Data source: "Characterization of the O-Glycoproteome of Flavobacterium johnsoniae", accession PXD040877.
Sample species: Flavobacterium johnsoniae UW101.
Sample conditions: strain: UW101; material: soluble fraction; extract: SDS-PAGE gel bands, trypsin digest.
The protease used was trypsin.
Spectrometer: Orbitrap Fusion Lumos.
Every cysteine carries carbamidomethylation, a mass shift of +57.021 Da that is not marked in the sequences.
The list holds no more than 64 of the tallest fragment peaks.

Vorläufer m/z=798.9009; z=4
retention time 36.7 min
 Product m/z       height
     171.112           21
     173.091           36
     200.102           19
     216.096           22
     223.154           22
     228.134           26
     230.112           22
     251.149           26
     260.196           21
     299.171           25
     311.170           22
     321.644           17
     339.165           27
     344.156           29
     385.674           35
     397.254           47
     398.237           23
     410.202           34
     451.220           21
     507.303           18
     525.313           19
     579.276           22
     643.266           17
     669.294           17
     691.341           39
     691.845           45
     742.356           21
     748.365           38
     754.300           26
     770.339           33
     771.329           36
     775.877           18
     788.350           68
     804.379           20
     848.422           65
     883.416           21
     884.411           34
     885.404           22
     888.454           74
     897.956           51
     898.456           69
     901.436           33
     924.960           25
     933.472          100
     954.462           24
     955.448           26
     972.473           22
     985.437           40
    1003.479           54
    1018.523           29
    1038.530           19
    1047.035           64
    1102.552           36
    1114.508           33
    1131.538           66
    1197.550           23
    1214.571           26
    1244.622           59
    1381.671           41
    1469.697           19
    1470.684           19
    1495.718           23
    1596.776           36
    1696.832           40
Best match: TAGNTNTQLAQGGIAVVTNHLQDSFEQHIK, 99%
PTMs: none
Theoretical neutral mass: 3191.5960 Da
Mass error: -6.7 ppm
Cleavages seen: 22 of 29
Protein match: L-aspartate oxidase (Fjoh_4056, A5FCK2)
Taxon: Flavobacterium johnsoniae
Residues whose order the peaks leave open: T1-A2, T5-Q8, S24-E26, I29-K30
Identified fragments: 171.112 (int(GI)), 173.091 (b2), 200.102 (int(AQ)), 216.096 (int(NT)), 223.154 (int(HL-CO)), 228.134 (int(GGI)), 230.112 (b3), 251.149 (int(HL)), 260.196 (y2), 299.171 (int(GGIA)), 344.156 (b4), 397.254 (y3), 507.303 (y4-H2O), 525.313 (y4), 643.266 (b7-NH3), 691.341 (y11^2), 691.845 (y11^2 13C), 748.365 (y12^2), 770.339 (b8-H2O), 771.329 (b8-NH3), 788.350 (b8), 848.422 (y14^2), 883.416 (b9-H2O), 884.411 (b9-NH3), 888.454 (y7), 897.956 (y15^2), 898.456 (y15^2 13C), 901.436 (b9), 924.960 (y16-NH3^2), 933.472 (y16^2), 954.462 (b10-H2O), 955.448 (b10-NH3), 972.473 (b10), 1003.479 (y8), 1018.523 (y18^2), 1038.530 (y19-NH3^2), 1047.035 (y19^2), 1102.552 (y20-NH3^2), 1114.508 (y9-NH3), 1131.538 (y9), 1197.550 (b13-NH3), 1214.571 (b13), 1244.622 (y10), 1381.671 (y11), 1495.718 (y12), 1596.776 (y13)